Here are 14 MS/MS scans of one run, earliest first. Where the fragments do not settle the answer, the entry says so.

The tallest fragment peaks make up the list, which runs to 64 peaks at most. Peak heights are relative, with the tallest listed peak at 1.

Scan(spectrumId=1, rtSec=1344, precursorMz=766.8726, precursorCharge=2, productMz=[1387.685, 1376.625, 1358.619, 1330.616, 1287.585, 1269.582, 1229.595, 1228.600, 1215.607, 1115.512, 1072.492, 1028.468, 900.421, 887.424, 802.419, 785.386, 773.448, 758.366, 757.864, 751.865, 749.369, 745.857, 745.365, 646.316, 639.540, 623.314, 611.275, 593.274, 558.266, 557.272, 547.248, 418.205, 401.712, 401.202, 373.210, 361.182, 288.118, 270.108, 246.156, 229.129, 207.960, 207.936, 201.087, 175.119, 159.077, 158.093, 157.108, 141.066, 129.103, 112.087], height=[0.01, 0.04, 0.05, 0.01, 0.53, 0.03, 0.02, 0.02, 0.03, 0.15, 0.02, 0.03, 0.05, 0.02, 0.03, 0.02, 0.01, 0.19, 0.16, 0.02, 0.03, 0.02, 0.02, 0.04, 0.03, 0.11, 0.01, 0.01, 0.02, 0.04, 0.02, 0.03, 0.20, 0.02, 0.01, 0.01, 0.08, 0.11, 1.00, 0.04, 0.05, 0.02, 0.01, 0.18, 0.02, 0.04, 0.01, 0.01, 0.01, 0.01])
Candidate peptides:
1) ASEISQDRVED(cam)AR: 60%
2) ASEISQDRVE(cam)DAR: 15%
The doubt is over which residue is modified.
Fragment matches, taking the likeliest candidate: y1 at 175.119, y2 at 246.156, y3 at 418.205, y4 at 547.248, y5 at 646.316, y6 at 802.419, y6²⁺ at 401.712, y10²⁺ at 623.314, b2 at 159.077, b3 at 288.118, b4 at 401.202, b8 at 887.424, b10²⁺ at 558.266, b11 at 1287.585, b12 at 1358.619, y1-H2O at 157.108, y1-NH3 at 158.093, y2-NH3 at 229.129, y6-NH3 at 785.386, y7-NH3 at 900.421, y8-NH3 at 1028.468, y10-NH3 at 1228.600, b2-H2O at 141.066, b3-H2O at 270.108, b11-H2O at 1269.582, a4 at 373.210, a12 at 1330.616, p-H2O²⁺ at 757.864, int(RVED(cam)) at 557.272, imm(R-NH3) at 112.087, p-H2O²⁺ M+1 at 758.366, y10-NH3 M+1 at 1229.595

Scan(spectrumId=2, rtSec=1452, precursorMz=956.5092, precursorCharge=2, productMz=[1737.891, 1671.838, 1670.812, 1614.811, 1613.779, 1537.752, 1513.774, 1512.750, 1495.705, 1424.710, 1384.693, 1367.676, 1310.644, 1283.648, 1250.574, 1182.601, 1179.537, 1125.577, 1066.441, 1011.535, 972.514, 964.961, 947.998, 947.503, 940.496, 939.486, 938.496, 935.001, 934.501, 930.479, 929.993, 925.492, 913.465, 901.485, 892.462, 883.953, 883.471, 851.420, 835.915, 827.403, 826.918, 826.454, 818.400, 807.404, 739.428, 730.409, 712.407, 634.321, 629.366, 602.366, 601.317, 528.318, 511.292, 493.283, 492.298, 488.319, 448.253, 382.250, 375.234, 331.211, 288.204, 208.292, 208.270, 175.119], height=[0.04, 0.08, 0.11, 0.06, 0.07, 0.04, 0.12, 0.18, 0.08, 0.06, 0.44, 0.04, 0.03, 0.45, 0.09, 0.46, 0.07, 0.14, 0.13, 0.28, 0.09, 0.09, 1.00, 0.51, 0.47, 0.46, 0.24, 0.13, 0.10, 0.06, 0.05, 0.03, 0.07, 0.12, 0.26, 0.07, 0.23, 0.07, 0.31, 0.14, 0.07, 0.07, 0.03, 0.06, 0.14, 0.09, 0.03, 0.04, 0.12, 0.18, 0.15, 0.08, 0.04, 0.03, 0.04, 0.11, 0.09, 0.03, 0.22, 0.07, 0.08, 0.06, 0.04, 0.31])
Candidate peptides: unknown

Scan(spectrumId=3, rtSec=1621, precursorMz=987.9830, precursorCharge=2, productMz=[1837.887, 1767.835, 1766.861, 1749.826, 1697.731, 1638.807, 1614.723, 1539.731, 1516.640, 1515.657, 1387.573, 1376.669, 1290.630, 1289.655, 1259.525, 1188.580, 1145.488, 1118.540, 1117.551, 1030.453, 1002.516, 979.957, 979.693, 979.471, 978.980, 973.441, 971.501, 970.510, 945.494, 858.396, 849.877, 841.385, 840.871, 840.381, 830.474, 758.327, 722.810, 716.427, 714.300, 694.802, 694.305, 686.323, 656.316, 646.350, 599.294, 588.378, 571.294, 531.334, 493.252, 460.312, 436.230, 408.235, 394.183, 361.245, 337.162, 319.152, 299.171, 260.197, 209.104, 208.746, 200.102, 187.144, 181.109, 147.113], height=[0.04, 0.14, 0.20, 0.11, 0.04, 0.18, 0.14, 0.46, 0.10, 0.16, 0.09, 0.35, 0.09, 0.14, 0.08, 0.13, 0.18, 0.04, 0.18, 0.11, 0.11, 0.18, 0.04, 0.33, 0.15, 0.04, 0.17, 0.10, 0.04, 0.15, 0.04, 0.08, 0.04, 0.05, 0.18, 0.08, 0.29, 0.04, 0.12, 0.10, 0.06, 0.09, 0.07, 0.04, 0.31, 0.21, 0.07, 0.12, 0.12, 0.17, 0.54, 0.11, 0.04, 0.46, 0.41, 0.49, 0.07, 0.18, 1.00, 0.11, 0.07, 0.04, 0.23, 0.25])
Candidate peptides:
1) HAQVYSTADD(cam)NQGAVTIK: 55%
2) HAQVYSTAD(cam)DNQGAVTIK: 20%
The doubt is over which residue is modified.
Fragment matches, taking the likeliest candidate: y1 at 147.113, y2 at 260.197, y3 at 361.245, y4 at 460.312, y6 at 588.378, y7 at 716.427, y8 at 830.474, y9 at 1002.516, y10 at 1117.551, y11 at 1188.580, y13 at 1376.669, y14 at 1539.731, y15 at 1638.807, y16 at 1766.861, y17 at 1837.887, b2 at 209.104, b3 at 337.162, b4 at 436.230, b5 at 599.294, b6 at 686.323, b9 at 973.441, b10 at 1145.488, b11 at 1259.525, b12²⁺ at 694.305, b13²⁺ at 722.810, b14 at 1515.657, b14²⁺ at 758.327, b15 at 1614.723, y9-NH3²⁺ at 493.252, y16-NH3 at 1749.826, b3-H2O at 319.152, b8-NH3 at 841.385, b13-NH3²⁺ at 714.300, b16-NH3²⁺ at 849.877, a2 at 181.109, a4 at 408.235, p-H2O²⁺ at 978.980, p-NH3²⁺ at 979.471, int(AQ) at 200.102, int(AQV) at 299.171, b12²⁺ M+1 at 694.802

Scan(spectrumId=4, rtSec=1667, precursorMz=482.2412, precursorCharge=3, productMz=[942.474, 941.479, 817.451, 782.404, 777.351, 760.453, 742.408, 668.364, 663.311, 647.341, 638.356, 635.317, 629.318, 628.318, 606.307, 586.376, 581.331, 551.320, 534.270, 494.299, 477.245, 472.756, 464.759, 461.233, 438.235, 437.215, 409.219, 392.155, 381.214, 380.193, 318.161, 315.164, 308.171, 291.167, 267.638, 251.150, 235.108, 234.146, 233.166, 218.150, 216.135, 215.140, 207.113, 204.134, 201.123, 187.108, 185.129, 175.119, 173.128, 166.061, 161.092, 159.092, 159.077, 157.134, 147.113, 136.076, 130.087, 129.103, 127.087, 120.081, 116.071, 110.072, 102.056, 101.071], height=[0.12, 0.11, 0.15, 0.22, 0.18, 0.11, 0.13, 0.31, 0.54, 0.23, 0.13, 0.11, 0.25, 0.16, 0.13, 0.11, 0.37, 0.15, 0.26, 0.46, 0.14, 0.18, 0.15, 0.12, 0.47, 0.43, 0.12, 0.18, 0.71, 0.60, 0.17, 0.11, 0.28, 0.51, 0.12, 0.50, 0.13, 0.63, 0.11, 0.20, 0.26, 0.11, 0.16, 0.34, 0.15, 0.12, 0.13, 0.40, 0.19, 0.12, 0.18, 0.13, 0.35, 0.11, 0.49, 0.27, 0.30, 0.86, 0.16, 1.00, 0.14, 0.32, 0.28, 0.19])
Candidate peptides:
1) LHE(cam)PENSSLFSK: 30%
2) (cam)-LHEPENSSLFSK: 20%
3) LH(cam)EPENSSLFSK: 15%
4) LHEPE(cam)NSSLFSK: 5%
The doubt is over which residue is modified.
Fragment matches, taking the likeliest candidate: y1 at 147.113, y2 at 234.146, y3 at 381.214, y4 at 494.299, y5 at 581.331, y5²⁺ at 291.167, y6 at 668.364, y7 at 782.404, b2 at 251.150, b3 at 437.215, b4 at 534.270, b4²⁺ at 267.638, b5 at 663.311, b6 at 777.351, y1-H2O at 129.103, y1-NH3 at 130.087, y2-H2O at 216.135, a3 at 409.219, a5 at 635.317, int(SL-CO) at 173.128, int(SL) at 201.123, int(FS-CO) at 207.113, int(FS) at 235.108, imm(E) at 102.056, imm(H) at 110.072, imm(F) at 120.081

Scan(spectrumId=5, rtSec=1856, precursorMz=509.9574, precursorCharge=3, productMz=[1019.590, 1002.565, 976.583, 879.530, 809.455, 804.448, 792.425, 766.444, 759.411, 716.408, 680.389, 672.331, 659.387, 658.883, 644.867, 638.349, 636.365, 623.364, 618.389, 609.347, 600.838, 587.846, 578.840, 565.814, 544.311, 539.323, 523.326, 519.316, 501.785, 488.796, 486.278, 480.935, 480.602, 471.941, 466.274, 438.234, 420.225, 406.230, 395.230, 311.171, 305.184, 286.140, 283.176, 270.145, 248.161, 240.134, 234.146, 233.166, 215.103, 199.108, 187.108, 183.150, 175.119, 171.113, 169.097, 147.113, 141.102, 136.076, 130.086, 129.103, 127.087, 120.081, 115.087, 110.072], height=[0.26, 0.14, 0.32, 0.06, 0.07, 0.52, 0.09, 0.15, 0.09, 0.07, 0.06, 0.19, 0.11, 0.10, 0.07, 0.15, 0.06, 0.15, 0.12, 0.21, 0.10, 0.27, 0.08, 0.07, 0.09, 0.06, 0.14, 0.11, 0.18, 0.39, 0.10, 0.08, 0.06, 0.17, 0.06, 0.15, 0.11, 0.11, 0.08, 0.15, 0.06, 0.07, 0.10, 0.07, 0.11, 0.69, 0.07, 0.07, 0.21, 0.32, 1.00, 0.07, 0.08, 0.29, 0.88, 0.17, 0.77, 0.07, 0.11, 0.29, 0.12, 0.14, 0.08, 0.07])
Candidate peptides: unassigned

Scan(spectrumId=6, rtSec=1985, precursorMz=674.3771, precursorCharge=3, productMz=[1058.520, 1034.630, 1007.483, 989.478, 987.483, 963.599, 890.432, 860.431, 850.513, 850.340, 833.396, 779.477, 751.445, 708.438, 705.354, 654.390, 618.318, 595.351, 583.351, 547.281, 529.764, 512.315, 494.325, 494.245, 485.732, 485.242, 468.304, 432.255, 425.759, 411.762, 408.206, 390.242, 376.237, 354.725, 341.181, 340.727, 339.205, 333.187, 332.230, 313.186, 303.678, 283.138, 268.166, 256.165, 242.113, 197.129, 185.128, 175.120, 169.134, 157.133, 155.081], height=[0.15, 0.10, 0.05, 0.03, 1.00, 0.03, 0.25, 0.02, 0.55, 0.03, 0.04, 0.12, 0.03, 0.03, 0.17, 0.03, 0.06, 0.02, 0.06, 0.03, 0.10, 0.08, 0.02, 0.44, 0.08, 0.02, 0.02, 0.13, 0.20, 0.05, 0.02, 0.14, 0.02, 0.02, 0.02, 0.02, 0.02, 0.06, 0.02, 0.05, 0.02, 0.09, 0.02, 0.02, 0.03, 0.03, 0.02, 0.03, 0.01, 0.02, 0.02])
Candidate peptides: no peptide assigned

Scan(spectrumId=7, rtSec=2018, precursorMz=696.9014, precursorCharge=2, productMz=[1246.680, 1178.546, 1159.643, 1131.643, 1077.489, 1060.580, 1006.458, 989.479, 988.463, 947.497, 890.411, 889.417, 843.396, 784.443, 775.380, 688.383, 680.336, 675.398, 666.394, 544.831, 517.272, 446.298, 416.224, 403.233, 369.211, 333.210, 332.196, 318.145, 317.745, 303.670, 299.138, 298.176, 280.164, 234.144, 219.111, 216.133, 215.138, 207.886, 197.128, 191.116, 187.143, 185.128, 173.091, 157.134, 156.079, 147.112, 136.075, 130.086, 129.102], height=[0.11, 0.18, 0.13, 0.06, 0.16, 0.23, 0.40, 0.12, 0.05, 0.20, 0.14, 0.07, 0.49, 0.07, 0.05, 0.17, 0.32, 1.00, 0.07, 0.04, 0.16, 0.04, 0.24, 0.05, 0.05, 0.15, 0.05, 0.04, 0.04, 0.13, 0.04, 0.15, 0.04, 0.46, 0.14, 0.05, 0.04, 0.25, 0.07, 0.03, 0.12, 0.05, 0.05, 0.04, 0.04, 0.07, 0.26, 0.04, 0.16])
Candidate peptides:
1) RAQAVK(carb)SYLVSK: 40%
Fragment matches: y1 at 147.112, y2 at 234.144, y3 at 333.210, y4 at 446.298, b7 at 784.443, b8 at 947.497, b9 at 1060.580, b10 at 1159.643, b11 at 1246.680, y1-H2O at 129.102, y1-NH3 at 130.086, y2-H2O at 216.133, p-NH3²⁺ at 688.383, imm(Y) at 136.075

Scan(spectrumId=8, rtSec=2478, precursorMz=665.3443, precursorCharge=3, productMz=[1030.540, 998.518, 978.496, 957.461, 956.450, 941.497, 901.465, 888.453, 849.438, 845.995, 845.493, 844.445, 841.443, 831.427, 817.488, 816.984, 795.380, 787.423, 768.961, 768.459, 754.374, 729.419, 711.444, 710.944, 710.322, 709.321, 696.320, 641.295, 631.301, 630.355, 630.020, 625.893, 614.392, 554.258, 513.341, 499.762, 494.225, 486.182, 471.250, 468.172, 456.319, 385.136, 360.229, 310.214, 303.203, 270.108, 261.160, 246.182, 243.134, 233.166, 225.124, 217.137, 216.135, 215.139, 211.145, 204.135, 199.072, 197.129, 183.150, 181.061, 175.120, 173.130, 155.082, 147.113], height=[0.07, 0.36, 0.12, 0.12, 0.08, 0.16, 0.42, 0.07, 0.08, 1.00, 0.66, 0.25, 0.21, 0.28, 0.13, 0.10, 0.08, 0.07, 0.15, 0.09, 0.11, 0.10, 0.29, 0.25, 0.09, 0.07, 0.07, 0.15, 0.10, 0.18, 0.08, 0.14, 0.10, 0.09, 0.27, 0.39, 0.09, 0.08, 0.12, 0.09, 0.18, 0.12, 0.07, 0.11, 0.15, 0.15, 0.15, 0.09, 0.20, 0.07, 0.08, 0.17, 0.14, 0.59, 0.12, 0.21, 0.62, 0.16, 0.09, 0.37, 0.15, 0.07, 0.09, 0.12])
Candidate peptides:
1) ELLSKYDFPGDDTPIVK(cam): 35%
2) ELLSKYDFPGDD(cam)TPIVK: 15%
The doubt is over which residue is modified.
Fragment matches, taking the likeliest candidate: y1 at 204.135, y2 at 303.203, y4 at 513.341, y5 at 614.392, y6 at 729.419, y7 at 844.445, y8 at 901.465, y9 at 998.518, y9²⁺ at 499.762, b2 at 243.134, b7 at 849.438, b2-H2O at 225.124, b7-H2O at 831.427, b8-H2O at 978.496, a2 at 215.139, int(PGD) at 270.108, int(PIV) at 310.214, int(PGDD) at 385.136, int(PGDDT) at 486.182, int(SKYD) at 494.225

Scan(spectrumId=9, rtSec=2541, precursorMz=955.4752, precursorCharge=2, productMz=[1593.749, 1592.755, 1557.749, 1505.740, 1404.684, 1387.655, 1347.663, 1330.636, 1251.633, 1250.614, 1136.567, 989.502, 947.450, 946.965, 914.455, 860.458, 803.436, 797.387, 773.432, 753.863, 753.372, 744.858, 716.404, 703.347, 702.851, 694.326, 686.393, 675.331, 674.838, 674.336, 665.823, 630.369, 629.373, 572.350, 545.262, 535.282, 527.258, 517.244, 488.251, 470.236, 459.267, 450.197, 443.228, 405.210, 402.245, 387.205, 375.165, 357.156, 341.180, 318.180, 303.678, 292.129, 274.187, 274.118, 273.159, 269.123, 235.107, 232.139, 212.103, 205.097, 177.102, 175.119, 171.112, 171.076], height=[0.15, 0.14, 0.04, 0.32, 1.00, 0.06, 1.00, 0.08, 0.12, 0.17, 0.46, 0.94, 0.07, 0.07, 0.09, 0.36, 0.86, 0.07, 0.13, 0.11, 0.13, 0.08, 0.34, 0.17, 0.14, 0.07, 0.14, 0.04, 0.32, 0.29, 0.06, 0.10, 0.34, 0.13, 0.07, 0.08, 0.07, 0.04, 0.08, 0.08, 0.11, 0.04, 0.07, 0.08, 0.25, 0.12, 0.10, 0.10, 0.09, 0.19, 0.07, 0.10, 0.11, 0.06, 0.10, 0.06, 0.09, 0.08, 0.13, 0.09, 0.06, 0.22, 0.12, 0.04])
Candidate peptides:
1) IGFSTGPNFE(cam)SSGGIQVR: 65%
Fragment matches: y1 at 175.119, y2 at 274.187, y3 at 402.245, y5 at 572.350, y6 at 629.373, y7 at 716.404, y8 at 803.436, y9 at 989.502, y10 at 1136.567, y11 at 1250.614, y12 at 1347.663, y12²⁺ at 674.336, y13 at 1404.684, y13²⁺ at 702.851, y14 at 1505.740, y14²⁺ at 753.372, y15 at 1592.755, b2 at 171.112, b3 at 318.180, b4 at 405.210, y12-NH3 at 1330.636, y12-NH3²⁺ at 665.823, y13-NH3 at 1387.655, y13-NH3²⁺ at 694.326, y14-NH3²⁺ at 744.858, b4-H2O at 387.205, b5-H2O at 488.251, p-NH3²⁺ at 946.965, int(GF-CO) at 177.102, int(GF) at 205.097, int(PN) at 212.103, int(FS) at 235.107, int(GPN) at 269.123, int(GFS-H2O) at 274.118, int(GFS) at 292.129, y12²⁺ M+1 at 674.838, y13²⁺ M+1 at 703.347, y15 M+1 at 1593.749

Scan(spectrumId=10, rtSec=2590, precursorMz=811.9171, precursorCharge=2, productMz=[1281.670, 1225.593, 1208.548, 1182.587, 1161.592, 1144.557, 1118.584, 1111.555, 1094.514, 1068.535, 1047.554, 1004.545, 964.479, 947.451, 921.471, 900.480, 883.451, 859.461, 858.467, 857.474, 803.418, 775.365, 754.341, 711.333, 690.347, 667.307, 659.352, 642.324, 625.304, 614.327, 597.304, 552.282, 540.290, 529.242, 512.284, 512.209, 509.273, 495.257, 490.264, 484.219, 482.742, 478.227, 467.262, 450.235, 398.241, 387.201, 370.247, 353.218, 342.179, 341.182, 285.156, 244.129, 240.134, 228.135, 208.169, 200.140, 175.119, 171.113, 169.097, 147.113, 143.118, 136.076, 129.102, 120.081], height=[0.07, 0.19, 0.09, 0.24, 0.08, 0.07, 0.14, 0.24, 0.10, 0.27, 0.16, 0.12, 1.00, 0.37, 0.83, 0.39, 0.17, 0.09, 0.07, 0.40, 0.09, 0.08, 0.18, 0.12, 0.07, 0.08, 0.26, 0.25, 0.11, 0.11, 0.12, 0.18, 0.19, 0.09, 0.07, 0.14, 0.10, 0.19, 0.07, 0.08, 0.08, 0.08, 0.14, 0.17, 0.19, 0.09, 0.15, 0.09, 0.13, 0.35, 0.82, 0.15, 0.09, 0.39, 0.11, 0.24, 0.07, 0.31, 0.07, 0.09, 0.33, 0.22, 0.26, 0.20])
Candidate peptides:
1) GLNLNFPLSDSM(ox)K(carb)K: 90%
Mass error: +3.9 ppm
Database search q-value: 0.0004
Stretches of unproven order: G1-L2, P7-L8, S11-K13
Fragment matches: y1 at 147.113, y4 at 552.282, y5 at 667.307, y6 at 754.341, y8 at 964.479, y8²⁺ at 482.742, y9 at 1111.555, y10 at 1225.593, b2 at 171.113, b3 at 285.156, b4 at 398.241, b5 at 512.284, b6 at 659.352, y1-H2O at 129.102, y6-CH4SO at 690.347, y8-CH4SO at 900.480, y8-NH3 at 947.451, y9-CH4SO at 1047.554, y9-NH3 at 1094.514, y10-CH4SO at 1161.592, b5-NH3 at 495.257, b6-NH3 at 642.324, a2 at 143.118, a4 at 370.247, int(LN-CO) at 200.140, int(LN) at 228.135, int(NLN) at 342.179, imm(F) at 120.081

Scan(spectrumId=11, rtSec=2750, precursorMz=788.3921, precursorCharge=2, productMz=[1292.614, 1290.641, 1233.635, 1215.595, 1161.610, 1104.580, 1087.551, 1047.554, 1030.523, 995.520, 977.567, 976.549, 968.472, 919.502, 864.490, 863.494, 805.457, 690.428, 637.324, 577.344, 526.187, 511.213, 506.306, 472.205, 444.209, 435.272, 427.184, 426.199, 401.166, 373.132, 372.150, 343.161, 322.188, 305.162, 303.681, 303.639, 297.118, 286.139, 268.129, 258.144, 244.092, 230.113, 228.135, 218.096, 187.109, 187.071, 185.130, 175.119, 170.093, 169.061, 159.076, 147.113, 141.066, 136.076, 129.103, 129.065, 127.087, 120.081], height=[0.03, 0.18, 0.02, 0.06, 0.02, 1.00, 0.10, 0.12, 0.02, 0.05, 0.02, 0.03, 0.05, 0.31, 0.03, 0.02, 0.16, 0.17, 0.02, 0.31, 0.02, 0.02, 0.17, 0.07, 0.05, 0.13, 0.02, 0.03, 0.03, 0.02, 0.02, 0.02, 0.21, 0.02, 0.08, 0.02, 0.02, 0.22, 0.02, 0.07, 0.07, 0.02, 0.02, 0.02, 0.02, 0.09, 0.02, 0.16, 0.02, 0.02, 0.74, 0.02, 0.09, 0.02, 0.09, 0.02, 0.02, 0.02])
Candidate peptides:
1) ADVE(cam)GQNDLAALFR: 80%
Fragment matches: y1 at 175.119, y2 at 322.188, y3 at 435.272, y4 at 506.306, y5 at 577.344, y6 at 690.428, y7 at 805.457, y8 at 919.502, y9 at 1047.554, y10 at 1104.580, y11 at 1290.641, b2 at 187.071, b3 at 286.139, b4 at 472.205, y2-NH3 at 305.162, y9-NH3 at 1030.523, y10-NH3 at 1087.551, b2-H2O at 169.061, b3-H2O at 268.129, b5-H2O at 511.213, a2 at 159.076, a3 at 258.144, a4 at 444.209, int(LA) at 185.130, int(E(cam)G) at 244.092, int(VE(cam)G) at 343.161, int(E(cam)GQ) at 372.150, int(DVE(cam)) at 401.166, imm(F) at 120.081

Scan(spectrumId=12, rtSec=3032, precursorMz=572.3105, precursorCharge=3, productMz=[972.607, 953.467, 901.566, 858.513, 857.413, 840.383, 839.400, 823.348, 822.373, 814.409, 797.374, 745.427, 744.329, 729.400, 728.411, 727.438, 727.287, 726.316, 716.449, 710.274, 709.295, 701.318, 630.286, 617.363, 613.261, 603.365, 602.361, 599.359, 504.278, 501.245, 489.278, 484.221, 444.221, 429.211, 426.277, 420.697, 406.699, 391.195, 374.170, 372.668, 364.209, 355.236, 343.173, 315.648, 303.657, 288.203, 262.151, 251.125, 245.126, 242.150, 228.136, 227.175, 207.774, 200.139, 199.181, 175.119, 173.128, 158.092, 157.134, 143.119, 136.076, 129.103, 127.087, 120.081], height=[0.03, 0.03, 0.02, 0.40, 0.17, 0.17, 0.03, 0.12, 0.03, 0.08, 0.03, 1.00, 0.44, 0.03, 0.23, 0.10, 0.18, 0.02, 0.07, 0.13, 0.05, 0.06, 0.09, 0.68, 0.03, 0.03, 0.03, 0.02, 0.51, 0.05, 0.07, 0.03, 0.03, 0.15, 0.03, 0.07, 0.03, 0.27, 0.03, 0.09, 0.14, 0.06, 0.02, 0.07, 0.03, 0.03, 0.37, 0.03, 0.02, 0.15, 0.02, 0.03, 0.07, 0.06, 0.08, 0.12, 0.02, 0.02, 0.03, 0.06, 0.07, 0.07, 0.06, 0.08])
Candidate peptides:
1) (carb)-KGNTGENLLQLLESR: 75%
Fragment matches: y1 at 175.119, y2 at 262.151, y3 at 391.195, y4 at 504.278, y5 at 617.363, y6 at 745.427, y7 at 858.513, b3 at 343.173, b4 at 444.221, b5 at 501.245, b5²⁺ at 251.125, b6 at 630.286, b6²⁺ at 315.648, b7 at 744.329, b7²⁺ at 372.668, b8 at 857.413, b8²⁺ at 429.211, y1-NH3 at 158.092, y2-NH3 at 245.126, y3-NH3 at 374.170, y5-H2O at 599.359, y6-H2O²⁺ at 364.209, b5-NH3 at 484.221, b6-NH3 at 613.261, b7-H2O at 726.316, b8-H2O at 839.400, b8-NH3 at 840.383, b8-NH3²⁺ at 420.697, b9-NH3 at 953.467, int(LL-CO) at 199.181, int(NL-CO) at 200.139, int(LL) at 227.175, int(NL) at 228.136, int(LQ) at 242.150, int(LLQ) at 355.236

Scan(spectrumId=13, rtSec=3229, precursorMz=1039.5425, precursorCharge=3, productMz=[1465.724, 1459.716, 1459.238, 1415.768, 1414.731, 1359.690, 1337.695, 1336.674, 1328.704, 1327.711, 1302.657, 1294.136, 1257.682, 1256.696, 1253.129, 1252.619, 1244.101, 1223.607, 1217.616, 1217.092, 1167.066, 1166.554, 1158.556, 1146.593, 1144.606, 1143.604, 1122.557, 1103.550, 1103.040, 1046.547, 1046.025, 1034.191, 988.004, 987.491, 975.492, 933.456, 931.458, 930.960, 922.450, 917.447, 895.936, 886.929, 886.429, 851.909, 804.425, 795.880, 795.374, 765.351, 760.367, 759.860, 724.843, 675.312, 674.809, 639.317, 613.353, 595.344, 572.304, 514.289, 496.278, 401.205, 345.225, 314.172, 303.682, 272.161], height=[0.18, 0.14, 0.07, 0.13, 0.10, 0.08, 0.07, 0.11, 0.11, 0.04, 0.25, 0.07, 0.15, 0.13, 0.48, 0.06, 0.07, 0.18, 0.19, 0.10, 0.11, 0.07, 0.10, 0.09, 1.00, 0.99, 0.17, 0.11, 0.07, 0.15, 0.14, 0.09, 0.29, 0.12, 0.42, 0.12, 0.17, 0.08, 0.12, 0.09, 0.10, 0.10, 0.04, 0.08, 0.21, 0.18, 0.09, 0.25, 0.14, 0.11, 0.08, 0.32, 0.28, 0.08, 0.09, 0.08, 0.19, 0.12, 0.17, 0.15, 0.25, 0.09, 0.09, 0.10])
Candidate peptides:
1) TVAELVATQNPADVAALSALPLEGSTVDAVR with a calcium ion in place of two protons (+37.947 Da); the site is not settled: 40%
Fragment matches: y3 at 345.225, y8 at 804.425, y9 at 933.456, y10 at 1046.547, y11 at 1143.604, y11²⁺ at 572.304, y12 at 1256.696, y13 at 1327.711, y14 at 1414.731, y23²⁺ at 1166.554, y24²⁺ at 1217.092, y25²⁺ at 1252.619, b3 at 272.161, b4 at 401.205, b5 at 514.289, b6 at 613.353, y20-H2O²⁺ at 988.004, y25-NH3²⁺ at 1244.101, b5-H2O at 496.278, b6-H2O at 595.344, int(AEL) at 314.172, y11 M+1 at 1144.606

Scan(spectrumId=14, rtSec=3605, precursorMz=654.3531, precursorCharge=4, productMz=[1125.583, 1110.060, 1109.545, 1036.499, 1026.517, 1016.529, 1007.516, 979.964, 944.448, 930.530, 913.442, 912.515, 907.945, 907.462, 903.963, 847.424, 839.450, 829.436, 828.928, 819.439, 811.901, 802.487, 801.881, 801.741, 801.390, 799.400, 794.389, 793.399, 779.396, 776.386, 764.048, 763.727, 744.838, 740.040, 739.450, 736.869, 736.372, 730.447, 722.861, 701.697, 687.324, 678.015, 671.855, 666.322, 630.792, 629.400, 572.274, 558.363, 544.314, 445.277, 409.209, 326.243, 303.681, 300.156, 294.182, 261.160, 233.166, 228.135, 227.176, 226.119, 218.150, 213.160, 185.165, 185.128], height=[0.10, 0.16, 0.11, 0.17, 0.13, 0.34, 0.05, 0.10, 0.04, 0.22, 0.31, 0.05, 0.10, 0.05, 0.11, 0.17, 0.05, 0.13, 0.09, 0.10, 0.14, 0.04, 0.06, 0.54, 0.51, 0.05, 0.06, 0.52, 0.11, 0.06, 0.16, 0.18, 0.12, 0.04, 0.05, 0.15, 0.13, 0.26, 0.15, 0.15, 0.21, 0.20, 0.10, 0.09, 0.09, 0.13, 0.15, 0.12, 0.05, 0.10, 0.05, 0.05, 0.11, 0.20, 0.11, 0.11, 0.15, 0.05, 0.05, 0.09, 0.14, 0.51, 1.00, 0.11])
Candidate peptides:
1) VLLADAPQLAAGLAENVEATALNIAK plus a potassium ion in place of a proton (+37.956 Da), site not determined: 90%
Fragment matches: y2 at 218.150, y4 at 445.277, y5 at 558.363, y6 at 629.400, y7 at 730.447, y9 at 930.530, y15²⁺ at 776.386, y16²⁺ at 811.901, y17²⁺ at 847.424, y18²⁺ at 903.963, y20²⁺ at 1016.529, y22²⁺ at 1109.545, b2 at 213.160, b3 at 326.243, y9-H2O at 912.515, y20-H2O²⁺ at 1007.516, a2 at 185.165, int(LAD) at 300.156

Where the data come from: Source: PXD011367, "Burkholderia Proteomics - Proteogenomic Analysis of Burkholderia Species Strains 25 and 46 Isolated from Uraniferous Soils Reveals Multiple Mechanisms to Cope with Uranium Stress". Taxonomy: Burkholderia sp. H5.7(2011). The sample: strain: SRS-46; genome: SAMN08567954; material: cells; treatment: untreated (no uranium); dose: 0 µM uranium; time: 1 day; medium: 4 M medium with 0.04% yeast extract. Cleaved with trypsin. MS/MS acquired on Q Exactive.